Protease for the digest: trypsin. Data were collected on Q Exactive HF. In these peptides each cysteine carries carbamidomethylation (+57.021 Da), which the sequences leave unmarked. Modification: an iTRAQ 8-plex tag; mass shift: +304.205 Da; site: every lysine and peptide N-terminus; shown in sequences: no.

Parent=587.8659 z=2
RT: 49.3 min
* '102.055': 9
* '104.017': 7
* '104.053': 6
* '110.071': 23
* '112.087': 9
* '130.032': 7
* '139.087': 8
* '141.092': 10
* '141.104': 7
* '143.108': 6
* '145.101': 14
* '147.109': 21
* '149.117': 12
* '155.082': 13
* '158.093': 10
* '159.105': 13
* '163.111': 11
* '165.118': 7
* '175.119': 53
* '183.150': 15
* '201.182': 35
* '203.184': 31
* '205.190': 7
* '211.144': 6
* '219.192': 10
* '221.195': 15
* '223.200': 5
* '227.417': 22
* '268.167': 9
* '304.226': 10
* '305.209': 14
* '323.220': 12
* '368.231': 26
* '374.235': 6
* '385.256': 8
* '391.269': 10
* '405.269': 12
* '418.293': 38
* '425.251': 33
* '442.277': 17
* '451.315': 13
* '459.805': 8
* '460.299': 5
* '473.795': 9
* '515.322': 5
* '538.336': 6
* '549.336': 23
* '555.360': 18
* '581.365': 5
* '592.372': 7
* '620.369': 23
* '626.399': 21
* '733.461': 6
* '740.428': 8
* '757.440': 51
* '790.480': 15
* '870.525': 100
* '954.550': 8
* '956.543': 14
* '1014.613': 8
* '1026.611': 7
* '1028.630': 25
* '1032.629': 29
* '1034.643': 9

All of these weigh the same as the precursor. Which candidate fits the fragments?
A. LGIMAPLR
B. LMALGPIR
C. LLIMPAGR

Answer: B
The matched b and y ions number 5 for A, 11 for B and 3 for C.

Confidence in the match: 99%
Fragment matches: 104.053 = M immonium, 112.087 = R-17 immonium, 158.093 = y1-17, 175.119 = y1, 268.167 = int(LGP), 368.231 = y3-17, 385.256 = y3, 418.293 = b1, 425.251 = y4-17, 442.277 = y4, 538.336 = y5-17, 549.336 = b2, 555.360 = y5, 592.372 = a3, 620.369 = b3, 626.399 = y6, 733.461 = b4, 757.440 = y7, 790.480 = b5